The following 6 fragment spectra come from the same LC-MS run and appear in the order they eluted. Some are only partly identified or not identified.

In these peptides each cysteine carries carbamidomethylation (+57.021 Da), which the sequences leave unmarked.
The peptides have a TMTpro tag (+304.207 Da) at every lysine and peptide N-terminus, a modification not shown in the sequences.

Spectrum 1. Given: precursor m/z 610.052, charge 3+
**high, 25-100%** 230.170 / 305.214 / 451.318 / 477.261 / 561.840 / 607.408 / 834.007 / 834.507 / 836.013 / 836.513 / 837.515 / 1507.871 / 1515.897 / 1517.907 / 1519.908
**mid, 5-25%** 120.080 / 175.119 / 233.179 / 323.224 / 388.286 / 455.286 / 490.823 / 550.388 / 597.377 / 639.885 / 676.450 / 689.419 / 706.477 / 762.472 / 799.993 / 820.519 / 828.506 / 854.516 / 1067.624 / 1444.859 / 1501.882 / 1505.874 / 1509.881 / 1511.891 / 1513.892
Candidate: GN(deam)KVNVGVK 98%
Annotation: 451.318 [y1]; 550.388 [y2]; 607.408 [y3]; 706.477 [y4]; 820.519 [y5]; 676.450 [y7 2+]; 477.261 [b2]; 455.286 [b3 2+]; 561.840 [b5 2+]; 639.885 [b7 2+]; 689.419 [b8 2+]; 305.214 [tag ion]

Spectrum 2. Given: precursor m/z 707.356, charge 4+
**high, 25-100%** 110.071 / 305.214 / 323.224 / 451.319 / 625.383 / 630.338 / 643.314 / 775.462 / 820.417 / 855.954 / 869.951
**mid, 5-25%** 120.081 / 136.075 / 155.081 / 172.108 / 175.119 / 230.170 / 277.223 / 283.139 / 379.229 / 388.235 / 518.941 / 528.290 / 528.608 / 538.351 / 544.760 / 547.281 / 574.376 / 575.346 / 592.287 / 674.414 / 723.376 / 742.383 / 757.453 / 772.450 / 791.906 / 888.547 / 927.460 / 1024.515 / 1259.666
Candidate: QPQ(-nh3)FISRDWHGVPGQVDAAM(ox)AGR 20%; Q(-nh3)PQFISRDWHGVPGQVDAAM(ox)AGR 20%
Annotation, assuming the first: 175.119 [y1]; 592.287 [y6]; 544.760 [y11 2+]; 1259.666 [b8]; 630.338 [b8 2+]; 723.376 [b9 2+]; 791.906 [b10 2+]; 820.417 [b11 2+]; 547.281 [b11 3+]; 869.951 [b12 2+]; 528.290 [y6-CH4SO]; 643.314 [y7-CH4SO]; 742.383 [y8-CH4SO]; 927.460 [y10-CH4SO]; 1024.515 [y11-CH4SO]; 283.139 [internal-PGQ]; 110.071 [immonium H]; 120.081 [immonium F]; 305.214 [tag ion]

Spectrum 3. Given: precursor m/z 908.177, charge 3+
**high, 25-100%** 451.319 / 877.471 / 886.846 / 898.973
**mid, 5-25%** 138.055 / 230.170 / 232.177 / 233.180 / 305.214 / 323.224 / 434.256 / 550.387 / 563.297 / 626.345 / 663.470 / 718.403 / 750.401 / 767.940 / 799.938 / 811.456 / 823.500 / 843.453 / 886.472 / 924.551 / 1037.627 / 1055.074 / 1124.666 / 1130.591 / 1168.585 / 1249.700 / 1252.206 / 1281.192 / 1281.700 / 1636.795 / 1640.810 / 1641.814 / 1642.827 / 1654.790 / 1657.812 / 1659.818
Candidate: EE(me)M(ox)TKNQVSLTCLVK 25%
Annotation: 451.319 [y1]; 550.387 [y2]; 663.470 [y3]; 823.500 [y4]; 924.551 [y5]; 1037.627 [y6]; 1124.666 [y7]; 434.256 [b1]; 750.401 [b7 2+]; 799.938 [b8 2+]; 843.453 [b9 2+]; 886.846 [precursor-CH4SO 3+]; 305.214 [tag ion]

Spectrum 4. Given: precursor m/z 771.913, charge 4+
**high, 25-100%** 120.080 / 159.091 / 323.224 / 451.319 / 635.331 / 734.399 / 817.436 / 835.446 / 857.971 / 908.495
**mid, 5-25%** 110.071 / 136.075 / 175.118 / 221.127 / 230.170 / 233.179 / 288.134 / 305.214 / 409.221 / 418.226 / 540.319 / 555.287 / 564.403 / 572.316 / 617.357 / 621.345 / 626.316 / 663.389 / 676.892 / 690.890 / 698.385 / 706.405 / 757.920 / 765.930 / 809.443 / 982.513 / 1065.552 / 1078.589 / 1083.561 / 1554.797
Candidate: unassigned

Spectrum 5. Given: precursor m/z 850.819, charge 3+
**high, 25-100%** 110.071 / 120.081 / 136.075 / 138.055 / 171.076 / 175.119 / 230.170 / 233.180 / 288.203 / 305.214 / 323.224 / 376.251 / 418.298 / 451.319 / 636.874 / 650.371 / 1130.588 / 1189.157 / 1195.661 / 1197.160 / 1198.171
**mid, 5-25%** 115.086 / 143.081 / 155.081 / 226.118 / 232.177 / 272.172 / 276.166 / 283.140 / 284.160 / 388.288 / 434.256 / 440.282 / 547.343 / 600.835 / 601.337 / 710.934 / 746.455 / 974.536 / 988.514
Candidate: ELE(me)NALKAASGTQNNVLR 35%
Annotation: 175.119 [y1]; 288.203 [y2]; 988.514 [y9]; 1130.588 [y11]; 434.256 [b1]; 547.343 [b2]; 710.934 [b7 2+]; 746.455 [b8 2+]; 305.214 [tag ion]

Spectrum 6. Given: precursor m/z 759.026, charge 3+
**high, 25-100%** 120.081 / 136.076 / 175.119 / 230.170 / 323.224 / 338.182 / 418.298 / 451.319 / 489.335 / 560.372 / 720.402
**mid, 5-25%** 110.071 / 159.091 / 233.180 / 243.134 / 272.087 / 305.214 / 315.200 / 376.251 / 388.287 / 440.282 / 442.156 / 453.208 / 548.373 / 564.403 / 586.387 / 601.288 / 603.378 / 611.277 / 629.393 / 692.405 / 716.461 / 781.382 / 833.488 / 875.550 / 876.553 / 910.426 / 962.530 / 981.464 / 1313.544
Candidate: LAACLEGN(deam)CAEGLGTN(deam)YR 95%
Annotation: 175.119 [y1]; 338.182 [y2]; 453.208 [y3]; 611.277 [y5]; 781.382 [y7]; 910.426 [y8]; 981.464 [y9]; 1313.544 [y12]; 418.298 [b1]; 489.335 [b2]; 560.372 [b3]; 720.402 [b4]; 833.488 [b5]; 962.530 [b6]; 692.405 [a4]; 243.134 [internal-LE]; 136.076 [immonium Y]; 305.214 [tag ion]

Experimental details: The sample was taken from Homo sapiens. Digestion of the proteins employed trypsin. The instrument in this experiment was Orbitrap Exploris 480; ions were fragmented by HCD.